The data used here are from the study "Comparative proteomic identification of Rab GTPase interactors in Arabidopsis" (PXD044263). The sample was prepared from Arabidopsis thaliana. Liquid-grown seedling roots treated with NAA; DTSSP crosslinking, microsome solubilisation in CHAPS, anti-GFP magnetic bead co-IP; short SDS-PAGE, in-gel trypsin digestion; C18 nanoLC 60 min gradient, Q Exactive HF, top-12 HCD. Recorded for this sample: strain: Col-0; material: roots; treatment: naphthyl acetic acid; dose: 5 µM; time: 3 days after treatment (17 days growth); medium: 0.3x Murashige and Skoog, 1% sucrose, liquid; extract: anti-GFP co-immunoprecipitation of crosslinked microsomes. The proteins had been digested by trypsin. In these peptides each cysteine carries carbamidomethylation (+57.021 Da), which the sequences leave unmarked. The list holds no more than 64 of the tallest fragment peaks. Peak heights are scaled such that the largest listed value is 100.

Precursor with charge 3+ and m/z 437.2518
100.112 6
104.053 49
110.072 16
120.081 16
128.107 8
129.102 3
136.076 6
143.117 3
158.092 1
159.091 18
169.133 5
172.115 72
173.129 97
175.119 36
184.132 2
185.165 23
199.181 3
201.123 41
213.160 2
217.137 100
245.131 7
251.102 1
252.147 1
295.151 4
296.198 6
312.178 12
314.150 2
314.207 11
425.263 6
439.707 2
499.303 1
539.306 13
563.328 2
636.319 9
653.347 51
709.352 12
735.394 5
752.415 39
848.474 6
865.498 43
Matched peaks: 104.053 -> imm(M), 110.072 -> imm(H), 158.092 -> y_1-NH3, 173.129 -> int(IS-CO), 175.119 -> y_1, 185.165 -> int(LV-CO), 201.123 -> int(IS), 213.160 -> int(LV), 217.137 -> a_2, 245.131 -> b_2, 295.151 -> y_2-NH3, 296.198 -> int(ISI-H2O), 312.178 -> y_2, 314.150 -> b_3-H2O, 314.207 -> int(ISI), 425.263 -> y_3, 539.306 -> y_4, 636.319 -> y_5-NH3, 653.347 -> y_5, 735.394 -> y_6-NH3, 752.415 -> y_6, 848.474 -> y_7-NH3, 865.498 -> y_7
Assignment: MISILVNNLHR (high, 99%)
Modifications: none
Molecular formula: C57H100N18O15S
Monoisotopic mass: 1308.7336 Da
Precursor error: -0.0 ppm
Explained intensity: 78%
Cleavages seen: 8 of 10
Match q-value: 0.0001
Measured neutral mass: 1308.734 Da
Order taken from the database: M1-I2, S3-I4